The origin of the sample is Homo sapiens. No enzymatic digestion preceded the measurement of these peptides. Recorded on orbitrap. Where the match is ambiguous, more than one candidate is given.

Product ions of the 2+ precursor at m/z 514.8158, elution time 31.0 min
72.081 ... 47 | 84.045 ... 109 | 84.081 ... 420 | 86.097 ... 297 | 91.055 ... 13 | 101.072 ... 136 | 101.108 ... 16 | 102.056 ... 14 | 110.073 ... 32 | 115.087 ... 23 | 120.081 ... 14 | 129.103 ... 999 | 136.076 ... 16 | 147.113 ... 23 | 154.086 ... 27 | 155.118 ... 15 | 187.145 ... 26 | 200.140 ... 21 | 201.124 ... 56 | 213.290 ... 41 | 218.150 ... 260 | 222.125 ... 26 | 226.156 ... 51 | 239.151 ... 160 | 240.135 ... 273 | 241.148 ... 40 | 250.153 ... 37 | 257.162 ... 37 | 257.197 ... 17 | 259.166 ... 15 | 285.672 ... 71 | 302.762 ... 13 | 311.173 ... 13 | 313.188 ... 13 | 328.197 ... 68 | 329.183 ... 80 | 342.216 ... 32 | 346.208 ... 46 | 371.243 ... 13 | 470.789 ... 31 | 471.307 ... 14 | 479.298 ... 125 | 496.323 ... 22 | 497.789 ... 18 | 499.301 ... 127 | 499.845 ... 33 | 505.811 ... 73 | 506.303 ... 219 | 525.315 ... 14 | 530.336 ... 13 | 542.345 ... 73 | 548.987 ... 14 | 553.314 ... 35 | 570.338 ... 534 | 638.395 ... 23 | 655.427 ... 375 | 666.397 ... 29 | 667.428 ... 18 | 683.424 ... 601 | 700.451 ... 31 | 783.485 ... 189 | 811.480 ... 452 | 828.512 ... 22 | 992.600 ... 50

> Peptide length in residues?
9 amino acid residues.

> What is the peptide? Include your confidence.
RLTQAIQKA, probability 99%

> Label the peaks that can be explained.
84.045 (immonium Q-NH3); 84.081 (immonium K-NH3); 86.097 (immonium L/I); 101.072 (immonium Q); 101.108 (immonium K); 200.140 (y2-H2O+); 201.124 (y2-NH3+); 218.150 (y2+); 241.148 (b4-H2O++); 250.153 (b4++); 257.162 (internal QK); 285.672 (b5++); 313.188 (internal QAI); 328.197 (y3-H2O+); 329.183 (y3-NH3+); 342.216 (b6++); 346.208 (y3+); 371.243 (b3+); 471.307 (a4+); 499.301 (b4+); 505.811 (prec-H2O++); 506.303 (prec-NH3++); 530.336 (y5+); 542.345 (a5+); 553.314 (b5-NH3+); 570.338 (b5+); 655.427 (a6+); 666.397 (b6-NH3+); 683.424 (b6+); 783.485 (a7+); 811.480 (b7+)

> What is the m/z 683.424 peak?
That peak, m/z 683.424, is b6+: the first 6 residues (RLTQAI), charge 1+.

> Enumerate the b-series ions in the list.
b3, b4, b5, b6 and b7.

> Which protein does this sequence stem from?
Small ribosomal subunit protein mS40 (MRPS18B, Q9Y676), residues 149 to 157.

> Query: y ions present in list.
y2, y3 and y5.